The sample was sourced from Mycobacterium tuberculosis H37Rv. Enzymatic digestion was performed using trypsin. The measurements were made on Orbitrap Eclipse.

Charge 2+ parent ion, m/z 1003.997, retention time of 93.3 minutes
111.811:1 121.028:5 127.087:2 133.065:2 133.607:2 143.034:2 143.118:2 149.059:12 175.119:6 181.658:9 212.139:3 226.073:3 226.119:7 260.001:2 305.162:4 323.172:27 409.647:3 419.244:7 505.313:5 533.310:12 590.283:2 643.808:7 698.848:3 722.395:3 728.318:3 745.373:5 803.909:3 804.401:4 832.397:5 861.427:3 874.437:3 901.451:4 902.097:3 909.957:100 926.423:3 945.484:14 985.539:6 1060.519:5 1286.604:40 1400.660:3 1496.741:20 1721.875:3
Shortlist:
  STPPQPIPEDLSPNDLMR	secure, 99%
PTMs: none; Elemental formula: C86H139N23O30S; Theoretical neutral mass: 2005.9779 Da; Share of listed intensity explained: 76%; Species: Mycobacterium tuberculosis
Fragment ions:
y16²⁺ 909.957
y11 1286.604
internal-PPQ 323.172
y13 1496.741
y8 945.484
internal-PPQPI 533.310
y11²⁺ 643.808
internal-PQ 226.119
y3 419.244
y1 175.119
y6 745.373
y9 1060.519
y7 832.397
y16-NH3²⁺ 901.451
y14-NH3²⁺ 804.401
y14-H2O²⁺ 803.909
y15²⁺ 861.427
y15 1721.875